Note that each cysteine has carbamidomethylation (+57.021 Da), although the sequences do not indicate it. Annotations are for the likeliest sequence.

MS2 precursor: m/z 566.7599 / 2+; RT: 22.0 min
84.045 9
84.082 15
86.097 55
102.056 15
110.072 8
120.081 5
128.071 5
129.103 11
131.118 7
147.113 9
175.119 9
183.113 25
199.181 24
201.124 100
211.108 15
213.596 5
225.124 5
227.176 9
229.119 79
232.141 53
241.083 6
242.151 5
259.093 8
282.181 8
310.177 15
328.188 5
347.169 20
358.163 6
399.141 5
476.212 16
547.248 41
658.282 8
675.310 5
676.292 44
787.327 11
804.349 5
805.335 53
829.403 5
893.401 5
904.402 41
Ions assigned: 84.05 -> imm(E-H2O), 102.06 -> a(1), 175.12 -> y(1), 201.12 -> a(2), 211.11 -> b(2)-H2O, 229.12 -> b(2), 232.14 -> y(2), 241.08 -> internal-EE-H2O, 259.09 -> internal-EE, 310.18 -> b(3)-H2O, 328.19 -> b(3), 347.17 -> y(3), 358.16 -> internal-VEE, 476.21 -> y(4), 547.25 -> y(5), 658.28 -> y(6)-H2O, 676.29 -> y(6), 787.33 -> y(7)-H2O, 805.34 -> y(7), 904.40 -> y(8)
Likeliest peptide: EVVEEAEN[Deamidated]GR, 99%
PTMs: deamidation on N8
Chemical formula: C45H73N13O21
Calculated monoisotopic mass: 1131.5044 Da
Intensity explained: 72%
From protein: Prothymosin alpha (PTMA, P06454)
Location: 22-31
Protein's organism: Homo sapiens
Precursor neutral mass: 1131.505 Da
Stretches of unproven order: E1-V2

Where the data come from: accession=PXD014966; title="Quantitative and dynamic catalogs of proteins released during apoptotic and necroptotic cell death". Organism(s): Homo sapiens. The sample: time: 7 h; method: label-free. Digestion: trypsin. Method used for fragmentation: HCD.